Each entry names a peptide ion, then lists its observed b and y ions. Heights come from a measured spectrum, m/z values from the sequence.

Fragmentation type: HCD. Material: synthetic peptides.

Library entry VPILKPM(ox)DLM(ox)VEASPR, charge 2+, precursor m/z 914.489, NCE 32
175.119   5 = y1
197.128   77 = b2
272.172   10 = y2
310.213   100 = b3
359.204   8 = y3
423.297   80 = b4
430.241   28 = y4
551.392   46 = b5
559.283   9 = y5
639.297   29 = y11²⁺
648.444   4 = b6
658.352   8 = y6
703.344   20 = y12²⁺
759.886   13 = y13²⁺
805.387   5 = y7
864.955   15 = y15²⁺
910.507   3 = b8
918.471   17 = y8
1033.498   3 = y9
1180.534   3 = y10
1277.586   90 = y11
1405.681   12 = y12
1518.766   6 = y13

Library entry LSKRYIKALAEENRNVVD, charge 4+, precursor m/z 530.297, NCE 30
134.045   23 = y1
201.123   1 = b2
233.113   6 = y2
381.237   1 = b6²⁺
382.245   1 = b10³⁺
425.259   1 = b11³⁺
445.285   6 = b7²⁺
468.273   1 = b12³⁺
480.803   6 = b8²⁺
537.345   10 = b9²⁺
558.321   6 = b14³⁺
572.864   8 = b10²⁺
596.336   100 = b15³⁺
602.326   1 = y5
629.358   59 = b16³⁺
637.385   4 = b11²⁺
648.383   1 = b5
662.381   4 = b17³⁺
701.906   2 = b12²⁺
716.369   1 = y6
761.467   1 = b6
836.978   1 = b14²⁺
894.000   13 = b15²⁺
943.534   5 = b16²⁺
960.599   1 = b8

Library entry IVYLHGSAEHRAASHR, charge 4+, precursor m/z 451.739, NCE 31
175.119   15 = y1
213.160   8 = b2
399.210   5 = y3
417.726   21 = y7²⁺
439.217   100 = y12³⁺
445.570   5 = b12³⁺
476.912   18 = y13³⁺
517.766   5 = y9²⁺
531.266   54 = y14³⁺
561.282   11 = y10²⁺
564.289   54 = y15³⁺
589.792   64 = y11²⁺
658.322   61 = y12²⁺
714.864   19 = y13²⁺

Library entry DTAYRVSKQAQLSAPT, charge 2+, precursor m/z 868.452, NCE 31
120.066   1 = y1
217.082   6 = b2
217.118   100 = y2
288.119   3 = b3
288.155   14 = y3
375.187   1 = y4
451.182   1 = b4
488.271   3 = y5
525.272   2 = b9²⁺
560.791   5 = b10²⁺
607.283   13 = b5
624.820   8 = b11²⁺
681.362   11 = b12²⁺
687.367   3 = y7
706.352   14 = b6
724.878   10 = b13²⁺
760.397   34 = b14²⁺
793.384   18 = b7
808.923   5 = b15²⁺
810.939   5 = y15²⁺
815.426   1 = y8
921.479   9 = b8
943.521   1 = y9
1030.553   1 = y10
1049.537   6 = b9
1120.575   9 = b10
1129.621   1 = y11
1248.633   8 = b11
1285.722   1 = y12
1361.717   6 = b12
1448.749   6 = b13
1519.786   20 = b14

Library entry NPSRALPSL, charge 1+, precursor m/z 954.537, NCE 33
212.103   98 = b2
316.187   54 = y3
455.236   100 = b4
526.273   43 = b5
639.357   64 = b6
823.442   50 = b8